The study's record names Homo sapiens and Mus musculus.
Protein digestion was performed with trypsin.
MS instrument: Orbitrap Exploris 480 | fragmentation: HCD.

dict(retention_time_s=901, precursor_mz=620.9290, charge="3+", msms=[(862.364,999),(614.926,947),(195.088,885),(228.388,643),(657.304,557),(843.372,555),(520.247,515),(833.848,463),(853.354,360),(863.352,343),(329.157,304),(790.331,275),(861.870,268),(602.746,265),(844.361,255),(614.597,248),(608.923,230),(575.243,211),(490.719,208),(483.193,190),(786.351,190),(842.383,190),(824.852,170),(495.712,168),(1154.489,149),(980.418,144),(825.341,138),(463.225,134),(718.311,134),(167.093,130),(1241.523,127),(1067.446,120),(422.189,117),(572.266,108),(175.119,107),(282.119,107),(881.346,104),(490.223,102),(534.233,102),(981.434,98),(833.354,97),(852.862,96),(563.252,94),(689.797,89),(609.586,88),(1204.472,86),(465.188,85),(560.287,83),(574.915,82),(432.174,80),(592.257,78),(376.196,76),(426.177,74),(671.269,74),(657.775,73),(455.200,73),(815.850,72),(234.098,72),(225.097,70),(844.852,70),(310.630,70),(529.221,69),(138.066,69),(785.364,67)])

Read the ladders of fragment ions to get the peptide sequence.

Given a precursor m/z of 620.9290 and a charge of 3+, the neutral mass equals 1859.765 Da.

The y ladder begins at 19.018 (water plus a proton) and is read from the C-terminus:
y1 175.119: +156.101 = R
y ion 376.196: +201.077 = perhaps N + S (order unknown)
y ion 463.225: +87.029 = S
y ion 520.247: +57.022 = G
y ion 657.304: +137.057 = H
y ion 786.351: +129.047 = perhaps E
y ion 843.372: +57.021 = G
y ion 980.418: +137.046 = H
y ion 1067.446: +87.028 = S
y ion 1154.489: +87.043 = S
y ion 1241.523: +87.034 = S
Going from the last y ion to the whole peptide (MH+): 619.25 = a gap, left open

Stepping through the b ions from the N-terminus, beginning from a proton (1.007):
b2 195.088: +194.081 = perhaps G + H (order unknown)
b3 282.119: +87.031 = S
b5 426.177: +144.058 = perhaps G + S (order unknown)
b6 483.193: +57.016 = G
b ion 881.346: +398.153 = a gap, left open
b ion 1204.472: +323.126 = perhaps H + W (order unknown)

Given the precursor mass, the b ion at 483.193 and the y ion at 1241.523 break bonds that are 137.06 apart: H

What the steps support is <194.081>S<144.058>GHSSSHG<129.047>HGS<201.077>R; they leave the rest open.

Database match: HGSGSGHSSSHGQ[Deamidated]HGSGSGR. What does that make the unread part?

Gap 194.081 -> HG (194.080)
Gap 144.058 -> GS (144.053)
Gap 129.047 -> Q[Deamidated] (129.043)
Gap 201.077 -> GSG (201.075)
Its calculated mass is 1859.764 Da, and the precursor gives 1859.765.

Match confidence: 0.95
Annotated peaks:
- 167.093: a2
- 175.119: y1
- 195.088: b2
- 225.097: internal-HS
- 282.119: b3
- 310.630: b7++
- 329.157: y7++
- 376.196: y4
- 422.189: y9++
- 426.177: b5
- 432.174: b10-H2O++
- 455.200: a6
- 463.225: y5
- 465.188: b6-H2O
- 483.193: b6
- 490.719: y10++
- 520.247: y6
- 534.233: y11++
- 575.243: y19+++
- 602.746: b13++
- 614.926: p-H2O+++
- 657.304: y7
- 671.269: b14++
- 689.797: y14++
- 718.311: y15++
- 786.351: y8
- 790.331: y17++
- 824.852: y18-H2O++
- 825.341: y18-NH3++
- 833.848: y18++
- 843.372: y9
- 853.354: y19-H2O++
- 862.364: y19++
- 881.346: b10
- 980.418: y10
- 1067.446: y11
- 1154.489: y12
- 1204.472: b13
- 1241.523: y13